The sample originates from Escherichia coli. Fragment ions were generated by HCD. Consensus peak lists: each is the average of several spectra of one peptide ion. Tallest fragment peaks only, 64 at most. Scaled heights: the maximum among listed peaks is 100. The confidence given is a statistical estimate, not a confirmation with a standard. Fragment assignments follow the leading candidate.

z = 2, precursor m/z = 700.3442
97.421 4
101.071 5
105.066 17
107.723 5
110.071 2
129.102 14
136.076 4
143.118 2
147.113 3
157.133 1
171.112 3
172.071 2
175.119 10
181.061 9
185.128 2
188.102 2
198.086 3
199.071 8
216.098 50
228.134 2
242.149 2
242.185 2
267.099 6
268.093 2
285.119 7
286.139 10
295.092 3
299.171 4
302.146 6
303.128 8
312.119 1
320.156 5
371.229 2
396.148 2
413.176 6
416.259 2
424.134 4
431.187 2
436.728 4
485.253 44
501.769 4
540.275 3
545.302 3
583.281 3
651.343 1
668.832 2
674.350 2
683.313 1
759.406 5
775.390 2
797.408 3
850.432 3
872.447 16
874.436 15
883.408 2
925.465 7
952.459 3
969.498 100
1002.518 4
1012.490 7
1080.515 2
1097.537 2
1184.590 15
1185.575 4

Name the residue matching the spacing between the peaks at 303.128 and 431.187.
Gap: 128.059 | Match: glutamine (Q) | Residue mass: 128.059

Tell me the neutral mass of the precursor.
Neutral mass = 2 × (m/z − 1.00728) = 1398.674 Da.

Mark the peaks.
969.498  y8
216.098  b2
485.253  y8 2+
872.447  y7
1184.590  y10
175.119  y1
199.071  b2-NH3
303.128  b3
285.119  b3-H2O
413.176  b4-H2O
101.071  immonium Q
436.728  y7 2+
1185.575  y10 isotope
198.086  b2-H2O
540.275  y9-H2O 2+
545.302  y4
416.259  y3
674.350  y5
188.102  a2
431.187  b4
775.390  y6
242.149  internal QL

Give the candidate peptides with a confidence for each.
SQSQPPTEEQLR
How sure: high, 99%

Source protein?
Cell division protein YtfB (ytfB, P39310), residues 69 to 80.

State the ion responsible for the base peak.
The peak at m/z 969.498 is y8: the last 8 residues (PPTEEQLR), charge 1+.

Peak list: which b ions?
b2, b3 and b4.

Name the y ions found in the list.
y1, y3, y4, y5, y6, y7, y8 and y10.